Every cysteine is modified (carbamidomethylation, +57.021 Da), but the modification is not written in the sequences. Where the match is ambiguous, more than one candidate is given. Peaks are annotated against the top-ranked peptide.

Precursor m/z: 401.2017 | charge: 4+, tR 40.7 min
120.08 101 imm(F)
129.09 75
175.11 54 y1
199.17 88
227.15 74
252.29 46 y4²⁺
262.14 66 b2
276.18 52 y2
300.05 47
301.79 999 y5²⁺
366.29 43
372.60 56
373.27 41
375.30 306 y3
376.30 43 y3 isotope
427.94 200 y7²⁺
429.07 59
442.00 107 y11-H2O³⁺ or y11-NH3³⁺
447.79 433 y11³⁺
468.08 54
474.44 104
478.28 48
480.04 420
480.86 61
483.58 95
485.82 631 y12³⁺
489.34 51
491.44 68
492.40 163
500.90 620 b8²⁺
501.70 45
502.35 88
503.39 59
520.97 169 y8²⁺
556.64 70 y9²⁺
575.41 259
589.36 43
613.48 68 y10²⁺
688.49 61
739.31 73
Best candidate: FNDNAWHDVKVTR (confidence 0.99)
Mods: none | Calculated monoisotopic mass: 1600.7746 Da | Share of listed intensity explained: 65% | Bond coverage: 11 of 12 | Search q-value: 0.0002 | Measured neutral mass: 1600.778 Da

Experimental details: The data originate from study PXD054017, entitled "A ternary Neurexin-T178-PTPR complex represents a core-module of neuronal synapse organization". The study covers Mus musculus and Rattus norvegicus. The sample: material: brain membrane fraction; treatment: affinity purification with anti-NRX1-3; method: Orbitrap Elite, CID top10. Enzyme: trypsin. Spectra were acquired by CID fragmentation. The fragment scans are low resolution (about ±0.5 m/z).